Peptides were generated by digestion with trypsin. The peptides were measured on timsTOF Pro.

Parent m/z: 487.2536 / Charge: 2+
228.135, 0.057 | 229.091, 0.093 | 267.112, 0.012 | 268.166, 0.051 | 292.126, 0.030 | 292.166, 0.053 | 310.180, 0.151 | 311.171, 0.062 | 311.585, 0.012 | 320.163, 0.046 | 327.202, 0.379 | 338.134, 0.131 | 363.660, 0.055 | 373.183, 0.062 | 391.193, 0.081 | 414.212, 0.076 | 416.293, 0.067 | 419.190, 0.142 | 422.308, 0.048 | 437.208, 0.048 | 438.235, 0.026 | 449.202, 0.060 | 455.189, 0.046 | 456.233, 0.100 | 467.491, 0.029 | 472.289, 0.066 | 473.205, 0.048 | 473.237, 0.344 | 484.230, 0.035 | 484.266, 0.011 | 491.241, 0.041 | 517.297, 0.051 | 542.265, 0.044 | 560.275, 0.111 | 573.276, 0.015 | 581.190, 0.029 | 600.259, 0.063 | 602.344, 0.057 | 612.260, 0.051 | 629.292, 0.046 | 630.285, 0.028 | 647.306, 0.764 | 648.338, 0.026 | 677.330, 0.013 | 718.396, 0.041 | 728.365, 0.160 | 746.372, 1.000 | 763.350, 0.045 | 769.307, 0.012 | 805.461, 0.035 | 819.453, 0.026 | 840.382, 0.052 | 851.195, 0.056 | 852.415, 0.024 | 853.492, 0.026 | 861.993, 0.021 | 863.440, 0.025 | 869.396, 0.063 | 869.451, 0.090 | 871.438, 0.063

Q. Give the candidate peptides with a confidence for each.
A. NLVSSYYK - confident, 99%

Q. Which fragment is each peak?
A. 746.37 [y6], 647.31 [y5], 327.20 [b3], 473.24 [y3], 728.37 [y6-H2O], 310.18 [y2], 338.13 [int(SSY)], 560.28 [y4], 228.14 [b2], 292.17 [y2-H2O], 437.21 [int(VSSY)], 629.29 [y5-H2O], 542.27 [y4-H2O], 630.29 [y5-NH3]